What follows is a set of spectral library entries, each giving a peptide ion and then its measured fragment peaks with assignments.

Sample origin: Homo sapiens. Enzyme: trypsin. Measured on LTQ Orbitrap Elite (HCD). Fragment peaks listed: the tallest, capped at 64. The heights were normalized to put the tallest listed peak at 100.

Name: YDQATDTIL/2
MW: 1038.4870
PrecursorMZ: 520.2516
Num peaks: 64
120.080 20
129.102 4
132.102 100 y1
136.076 33 Y immonium
175.119 4
187.144 8 int. TI-CO
199.071 6 int. TD-H2O
200.103 6 int. QA
215.139 4 int. TI
217.081 9 int. TD
233.092 4
244.093 12 int. DQ
245.185 14 y2
251.102 7 a2
270.109 4
279.097 8 b2
283.138 4
296.123 5
300.117 11 int. TDT-H2O
312.156 4
315.128 10 int. DQA
318.130 9 int. TDT
343.122 4
362.135 4
371.157 9
375.158 4
380.143 5
381.142 6
389.157 7
398.167 11
399.154 4
407.156 30 b3
416.180 11 int. DQAT
433.172 3
450.196 3 a4
460.181 3 b4-H2O
463.179 3
478.193 17 b4
479.189 4
482.187 6
484.240 3
499.211 5
500.199 5
513.194 3
534.216 6
544.203 3
561.230 12 b5-H2O
562.221 4 b5-NH3
579.235 11 b5
583.208 6
596.225 6
614.242 4
616.349 4
632.242 4
658.242 4
676.257 4 b6-H2O
677.249 3 b6-NH3
694.263 10 b6
759.286 7
760.285 8
776.252 5
777.303 17 b7-H2O
778.296 8 b7-NH3
795.310 10 b7
Reliability: 0.99

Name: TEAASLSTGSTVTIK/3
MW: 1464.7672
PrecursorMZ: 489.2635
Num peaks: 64
120.080 29
129.102 39 y1-H2O
130.086 24 y1-NH3
136.076 65
140.071 14
143.081 13
147.113 66 y1
157.061 27
159.077 9
173.128 18
174.086 13
175.119 11
185.055 16
185.092 16
201.123 19
202.082 100
203.082 10
203.104 52 a2
210.087 10
212.103 11 int. AAS-H2O
220.109 8
228.172 9
229.155 9
230.113 27 int. AAS
231.096 42 b2
240.098 24
246.180 50
247.108 37
260.198 15 y2
261.123 12
265.118 13
276.105 9
288.098 11
294.180 23
302.134 15 b3
316.095 36
316.168 9
328.183 19
333.122 19
359.139 11
361.205 22
361.251 10
373.171 13 b4
387.134 15
399.218 9
424.188 10
460.201 10 b5
460.277 34
514.264 10
554.296 24
555.296 43
561.358 12 y5
573.360 57
644.401 55
645.396 23
666.327 12
682.351 14
684.349 9
705.408 47 y7
750.346 10
775.433 24
806.453 16 y8
840.443 16
857.465 21
Reliability: 0.99

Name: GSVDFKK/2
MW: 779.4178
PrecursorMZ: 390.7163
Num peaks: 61
120.081 14 F immonium
127.050 3 b2-H2O
129.089 3
129.102 100 y1-H2O
129.115 2
130.086 13 y1-NH3
136.076 2
141.102 3
145.060 24 b2
147.113 20 y1
150.091 6
159.113 35 int. SV-CO
171.112 2
187.107 8 int. SV
197.129 2
198.124 5
207.113 18
212.140 3
215.102 6 int. VD
215.138 3
216.111 2
216.138 1
226.119 8 b3-H2O
230.149 4
235.107 6
254.161 7
257.196 3 y2-H2O
258.144 2
258.180 1 y2-NH3
274.157 5
275.208 19 y2
276.171 17 int. FK
282.144 2
294.181 3
302.132 2 int. SVD
318.688 15 y5++
326.169 3
331.193 2
341.142 2 b4-H2O
344.688 3
353.197 5 y6-H2O++
353.694 2 y6-NH3++
359.156 2 b4
362.207 13 y6++
362.704 5
363.225 3
373.186 4
381.709 7 precursor-H2O++
409.205 2
422.275 31 y3
460.222 2
472.257 2
519.287 5 y4-H2O
520.276 4 y4-NH3
537.302 83 y4
537.390 1
547.295 6
618.358 3 y5-H2O
636.371 34 y5
706.376 8 y6-NH3
723.407 2 y6
Reliability: 0.99

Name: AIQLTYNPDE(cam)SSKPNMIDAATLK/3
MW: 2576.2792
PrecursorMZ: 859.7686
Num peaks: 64
127.039 12
129.102 42 y1-H2O
130.065 46
130.087 13 y1-NH3
133.043 25
136.075 15 Y immonium
147.112 21 y1
157.133 84 a2
159.092 15
175.118 11
185.128 31 b2
197.128 12
204.135 20
214.155 15 int. IQ-CO
226.082 11
237.122 11
242.151 25 int. IQ
244.094 15
262.084 11
274.105 24 int. E(cam)S
278.112 13 int. YN
284.139 23
292.118 18
313.186 72 b3
325.186 24
326.172 12
361.245 16 y3
371.171 11
389.249 11
399.151 14 int. PDE(cam)
426.271 18 b4
430.206 14
432.286 11 y4
503.319 32 y5
509.309 16 b5-H2O
527.327 26 b5
618.349 14 y6
699.376 61
701.307 16 int. PDE(cam)SSK
730.264 11
731.441 12 y7
748.830 10
749.346 11
781.396 18 y14++
815.389 14
850.309 24
887.436 80 y16++
912.368 13
944.455 34 y17++
960.456 100
978.461 13
1025.996 24 y18++
1026.495 33 y18++ isotope
1059.522 19
1073.563 76 y10
1074.580 37
1076.535 26 y19++
1133.088 18
1133.563 20
1146.579 16
1288.722 15
1375.724 16 y13
1480.741 11
1774.913 23
Reliability: 0.85